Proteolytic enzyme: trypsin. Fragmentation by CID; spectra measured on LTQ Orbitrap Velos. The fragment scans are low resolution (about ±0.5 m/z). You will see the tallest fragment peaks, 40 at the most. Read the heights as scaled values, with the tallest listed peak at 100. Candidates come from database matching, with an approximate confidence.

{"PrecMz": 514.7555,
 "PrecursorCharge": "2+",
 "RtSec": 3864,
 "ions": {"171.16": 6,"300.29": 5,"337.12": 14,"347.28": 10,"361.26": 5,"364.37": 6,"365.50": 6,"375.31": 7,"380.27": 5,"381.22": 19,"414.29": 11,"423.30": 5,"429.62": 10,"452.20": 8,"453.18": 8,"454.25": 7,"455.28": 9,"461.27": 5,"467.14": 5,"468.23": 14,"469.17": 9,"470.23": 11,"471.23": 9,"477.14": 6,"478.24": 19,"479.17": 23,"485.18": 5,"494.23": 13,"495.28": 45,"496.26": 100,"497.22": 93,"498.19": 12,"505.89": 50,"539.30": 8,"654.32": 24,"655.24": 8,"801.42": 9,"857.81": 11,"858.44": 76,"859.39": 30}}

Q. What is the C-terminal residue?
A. It is lysine (K).

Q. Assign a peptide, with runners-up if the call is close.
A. GLGFDASSFK
How sure: 0.99

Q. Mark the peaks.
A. 171.16 -> b(2) | 347.28 -> a(4) | 375.31 -> b(4) | 381.22 -> y(3) | 429.62 -> y(8)++ | 468.23 -> y(4) | 505.89 -> parent-H2O++ | 539.30 -> y(5) | 654.32 -> y(6) | 655.24 -> y(6) iso1 | 801.42 -> y(7) | 858.44 -> y(8) | 859.39 -> y(8) iso1

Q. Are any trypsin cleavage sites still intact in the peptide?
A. None present.

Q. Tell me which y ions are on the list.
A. y3, y4, y5, y6, y7 and y8.

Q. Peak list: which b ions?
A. b2 and b4.